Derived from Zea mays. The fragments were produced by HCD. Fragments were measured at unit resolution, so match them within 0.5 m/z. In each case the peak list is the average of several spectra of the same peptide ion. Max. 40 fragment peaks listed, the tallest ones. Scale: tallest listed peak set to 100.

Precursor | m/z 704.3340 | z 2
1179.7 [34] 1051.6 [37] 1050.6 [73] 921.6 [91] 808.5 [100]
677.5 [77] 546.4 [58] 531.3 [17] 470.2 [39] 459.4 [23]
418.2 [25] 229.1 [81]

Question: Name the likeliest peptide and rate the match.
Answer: NNEELMMSQAIK
Probability: 99%

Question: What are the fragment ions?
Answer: 229.1 (b2) | 459.4 (y4) | 470.2 (b4-NH3) | 546.4 (y5) | 677.5 (y6) | 808.5 (y7) | 921.6 (y8) | 1050.6 (y9) | 1051.6 (y9 isotope) | 1179.7 (y10)

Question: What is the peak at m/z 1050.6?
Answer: m/z 1050.6 is labelled y9, which refers to the last 9 residues (ELMMSQAIK), charge 1+.

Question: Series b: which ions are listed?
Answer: b2.

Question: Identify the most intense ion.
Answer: m/z 808.5 is due to y7, that is, the last 7 residues (MMSQAIK), charge 1+.

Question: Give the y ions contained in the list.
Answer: y4, y5, y6, y7, y8, y9 and y10.